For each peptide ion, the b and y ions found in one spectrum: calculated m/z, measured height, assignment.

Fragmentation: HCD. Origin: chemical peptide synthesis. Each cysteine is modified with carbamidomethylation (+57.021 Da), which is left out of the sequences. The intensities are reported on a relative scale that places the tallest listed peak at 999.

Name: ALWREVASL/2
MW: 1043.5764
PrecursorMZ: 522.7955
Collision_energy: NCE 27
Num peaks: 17
132.102 320 y1
185.128 140 b2
219.134 699 y2
290.171 90 y3
378.214 60 b6++
413.732 50 b7++
430.735 20 y7++
457.248 60 b8++
487.277 20 y8++
527.309 40 b4
656.352 90 b5
674.383 100 y6
755.420 430 b6
826.457 999 b7
860.462 509 y7
913.489 509 b8
973.547 10 y8

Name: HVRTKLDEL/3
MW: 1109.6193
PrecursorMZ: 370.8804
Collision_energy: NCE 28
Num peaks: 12
132.102 490 y1
237.135 120 b2
311.693 100 b5++
368.235 190 b6++
393.236 30 b3
425.748 929 b7++
487.287 40 y8++
490.270 999 b8++
494.283 40 b4
622.378 70 b5
735.462 50 b6
850.489 30 b7

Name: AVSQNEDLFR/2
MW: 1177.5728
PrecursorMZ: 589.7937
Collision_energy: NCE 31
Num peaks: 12
171.113 360 b2
175.119 110 y1
258.145 50 b3
322.187 130 y2
435.271 180 y3
461.225 30 y7++
504.741 60 y8++
550.298 200 y4
679.341 200 y5
793.384 729 y6
921.442 150 y7
1008.474 999 y8

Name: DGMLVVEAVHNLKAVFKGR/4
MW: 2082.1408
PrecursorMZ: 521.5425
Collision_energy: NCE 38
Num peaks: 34
173.056 130 b2
175.119 110 y1
232.140 110 y2
254.156 40 y4++
303.690 30 y5++
304.096 539 b3
339.208 60 y6++
360.235 120 y3
390.568 90 y10+++
403.256 40 y7++
417.180 100 b4
423.591 40 y11+++
447.270 80 y12+++
459.798 20 y8++
490.284 110 y13+++
507.304 350 y4
516.249 20 b5
516.819 150 y9++
523.307 210 y14+++
556.330 50 y15+++
585.349 769 y10++
594.025 20 y16+++
606.372 220 y5
634.883 290 y11++
670.401 619 y12++
677.409 380 y6
734.923 999 y13++
784.457 769 y14++
805.504 250 y7
833.991 110 y15++
862.464 20 b16++
918.588 160 y8
1032.631 250 y9
1169.690 110 y10

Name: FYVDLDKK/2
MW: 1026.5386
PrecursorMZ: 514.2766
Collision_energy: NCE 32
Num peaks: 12
147.113 60 y1
275.208 340 y2
311.139 360 b2
359.211 20 y6++
390.235 90 y3
410.207 20 b3
440.742 60 y7++
503.319 190 y4
525.234 30 b4
618.346 410 y5
717.414 999 y6
880.477 330 y7

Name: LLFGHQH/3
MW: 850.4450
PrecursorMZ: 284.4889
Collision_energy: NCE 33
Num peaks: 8
156.077 999 y1
211.101 464 y3++
239.611 464 y4++
284.135 642 y2
313.146 161 y5++
421.194 428 y3
478.216 839 y4
625.284 339 y5

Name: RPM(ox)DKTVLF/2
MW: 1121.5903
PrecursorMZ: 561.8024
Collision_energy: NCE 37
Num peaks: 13
166.086 589 y1
254.161 150 b2
279.170 999 y2
322.663 50 b5++
373.187 549 b6++
401.197 150 b3
422.721 500 b7++
479.263 150 b8++
516.224 589 b4
644.318 819 b5
745.366 699 b6
844.435 679 b7
957.519 90 b8

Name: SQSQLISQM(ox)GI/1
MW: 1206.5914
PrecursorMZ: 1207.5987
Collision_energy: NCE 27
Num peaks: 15
216.098 240 b2
336.159 490 y3
431.188 240 b4
464.217 310 y4
544.273 999 b5
551.249 879 y5
657.357 659 b6
664.333 460 y6
744.389 160 b7
777.417 260 y7
872.447 180 b8
905.476 70 y8
992.508 130 y9
1019.483 340 b9
1076.504 70 b10

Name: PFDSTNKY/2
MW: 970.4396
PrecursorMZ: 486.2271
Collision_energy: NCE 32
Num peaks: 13
182.081 456 y1
245.128 648 b2
310.176 648 y2
360.155 999 b3
424.219 333 y3
447.187 298 b4
525.267 140 y4
548.235 158 b5
612.299 543 y5
662.278 140 b6
727.326 964 y6
790.373 70 b7
874.394 999 y7